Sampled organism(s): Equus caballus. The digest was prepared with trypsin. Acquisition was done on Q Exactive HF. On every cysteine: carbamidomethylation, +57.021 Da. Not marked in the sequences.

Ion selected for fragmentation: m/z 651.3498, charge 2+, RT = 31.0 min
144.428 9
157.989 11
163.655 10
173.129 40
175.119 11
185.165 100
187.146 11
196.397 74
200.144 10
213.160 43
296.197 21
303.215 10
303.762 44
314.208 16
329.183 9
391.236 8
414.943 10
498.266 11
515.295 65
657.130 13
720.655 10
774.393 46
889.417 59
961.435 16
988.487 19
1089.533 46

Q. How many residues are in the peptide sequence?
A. Peptide length = 11 residues.

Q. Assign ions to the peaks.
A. 303.22 (y2 +RK); 515.30 (y4 +PD); 774.39 (y6 +CV); 889.42 (y7 +D); 988.49 (y8 +V); 1089.53 (y9 +T); 213.16 (b2 +VL); 314.21 (b3 +T); 498.27 (y4-17); 296.20 (b3-18); 185.17 (a2)

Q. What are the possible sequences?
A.
* VLTVDCVPDRK | 99%

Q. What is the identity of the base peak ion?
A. The ion at m/z 185.165 is a2, corresponding to the first 2 residues (VL), charge 1+, minus CO.

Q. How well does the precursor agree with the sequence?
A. Calculated m/z: 651.3477; error: +3.2 ppm.

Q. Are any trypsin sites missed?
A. 1 (after R10).